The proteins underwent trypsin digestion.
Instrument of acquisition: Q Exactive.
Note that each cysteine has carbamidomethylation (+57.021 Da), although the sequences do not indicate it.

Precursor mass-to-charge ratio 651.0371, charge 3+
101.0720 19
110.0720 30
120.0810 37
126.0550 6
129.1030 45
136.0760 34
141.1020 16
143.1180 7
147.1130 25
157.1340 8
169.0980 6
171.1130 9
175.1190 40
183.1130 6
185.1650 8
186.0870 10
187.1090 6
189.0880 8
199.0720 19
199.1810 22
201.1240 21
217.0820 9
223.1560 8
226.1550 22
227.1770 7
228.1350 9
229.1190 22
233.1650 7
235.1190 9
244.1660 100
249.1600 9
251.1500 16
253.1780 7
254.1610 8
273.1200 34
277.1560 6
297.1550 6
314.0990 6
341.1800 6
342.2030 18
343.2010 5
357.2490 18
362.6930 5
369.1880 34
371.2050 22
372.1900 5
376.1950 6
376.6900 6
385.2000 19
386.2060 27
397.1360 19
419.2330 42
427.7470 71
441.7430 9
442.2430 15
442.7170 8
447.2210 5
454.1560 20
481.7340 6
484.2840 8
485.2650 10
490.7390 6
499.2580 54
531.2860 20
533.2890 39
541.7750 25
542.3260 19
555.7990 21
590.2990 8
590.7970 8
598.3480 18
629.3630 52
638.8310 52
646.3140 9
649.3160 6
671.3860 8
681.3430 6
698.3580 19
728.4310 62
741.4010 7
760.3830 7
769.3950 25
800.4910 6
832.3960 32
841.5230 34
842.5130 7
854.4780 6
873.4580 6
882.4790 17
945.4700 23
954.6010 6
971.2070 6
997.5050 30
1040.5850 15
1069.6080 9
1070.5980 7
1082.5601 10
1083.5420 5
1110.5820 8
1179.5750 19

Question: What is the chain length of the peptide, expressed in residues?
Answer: The peptide is 18 residues long.

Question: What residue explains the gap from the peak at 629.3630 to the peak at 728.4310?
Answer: Delta = 99.0680; match: valine (V) (residue mass 99.0684).

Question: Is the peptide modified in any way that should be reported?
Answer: No, nothing to report.

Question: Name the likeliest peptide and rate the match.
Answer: RPDKSNAIDLLVSGQLPK, probability 99%

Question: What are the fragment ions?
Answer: 244.1660 y2, 728.4310 y7, 499.2580 b9++, 629.3630 y6, 129.1030 y1-H2O, 369.1880 b3, 841.5230 y8, 273.1200 int SNA, 997.5050 b9, 386.2060 int SNAI, 769.3950 b7, 147.1130 y1, 226.1550 y2-H2O, 555.7990 b10++, 385.2000 b7++, 101.0720 imm(Q), 698.3580 b6, 542.3260 y5, 342.2030 int IDL, 357.2490 y3, 882.4790 b8, 441.7430 b8++, 254.1610 b2, 1110.5820 b10, 741.4010 a7, 376.1950 b7-H2O++, 490.7390 b9-NH3++, 376.6900 b7-NH3++, 341.1800 int PDK, 854.4780 b16++, 954.6010 y9, 372.1900 int VSGQ

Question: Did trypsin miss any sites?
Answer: 1, after K4.